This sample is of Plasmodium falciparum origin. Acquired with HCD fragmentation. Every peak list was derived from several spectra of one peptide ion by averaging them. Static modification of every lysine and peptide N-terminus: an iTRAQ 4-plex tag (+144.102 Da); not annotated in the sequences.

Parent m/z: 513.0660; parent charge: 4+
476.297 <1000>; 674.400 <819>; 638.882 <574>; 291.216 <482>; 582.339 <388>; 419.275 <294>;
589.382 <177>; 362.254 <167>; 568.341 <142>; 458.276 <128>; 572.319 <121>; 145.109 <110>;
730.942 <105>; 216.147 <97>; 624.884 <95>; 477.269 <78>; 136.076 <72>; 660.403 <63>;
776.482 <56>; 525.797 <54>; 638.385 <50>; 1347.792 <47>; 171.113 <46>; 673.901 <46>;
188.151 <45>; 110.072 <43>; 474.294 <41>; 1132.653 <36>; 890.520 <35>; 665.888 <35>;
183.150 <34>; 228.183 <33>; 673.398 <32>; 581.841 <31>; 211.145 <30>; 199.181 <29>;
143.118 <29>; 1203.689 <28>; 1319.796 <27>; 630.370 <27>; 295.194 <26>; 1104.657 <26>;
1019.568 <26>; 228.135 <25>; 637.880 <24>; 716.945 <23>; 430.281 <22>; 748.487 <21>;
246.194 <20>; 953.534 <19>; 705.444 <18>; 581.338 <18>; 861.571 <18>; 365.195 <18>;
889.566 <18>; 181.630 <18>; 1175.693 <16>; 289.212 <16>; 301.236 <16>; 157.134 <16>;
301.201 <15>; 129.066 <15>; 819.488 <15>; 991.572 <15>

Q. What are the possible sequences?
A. {"ALENPQRPLLAILGGAK": "very high, 99%"}

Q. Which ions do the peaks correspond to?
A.
291.22 y1
362.25 y2
181.63 y2++
419.28 y3
476.30 y4
589.38 y5
295.19 y5++
216.15 b1
458.28 b3
572.32 b4
953.53 b7
477.27 b7++
525.80 b8++
582.34 b9++
638.88 b10++
1347.79 b11
674.40 b11++
730.94 b12++
630.37 b10-NH3++
665.89 b11-NH3++
188.15 a1
301.24 a2
430.28 a3
1319.80 a11
129.07 internal GA
143.12 internal LG-CO
171.11 internal LG
183.15 internal PL-CO
211.15 internal PL
228.14 internal LGG
705.44 internal PQRPLL
145.11 cleaved tag

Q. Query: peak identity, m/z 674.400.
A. Assignment for m/z 674.400: b11++, i.e. the first 11 residues (ALENPQRPLLA), charge 2+.

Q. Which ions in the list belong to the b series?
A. b1, b3, b4, b7, b8, b9, b10, b11 and b12.

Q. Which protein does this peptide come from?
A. Phosphoglycerate kinase (PGK, P27362), residues 199 to 215.

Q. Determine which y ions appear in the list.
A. y1, y2, y3, y4 and y5.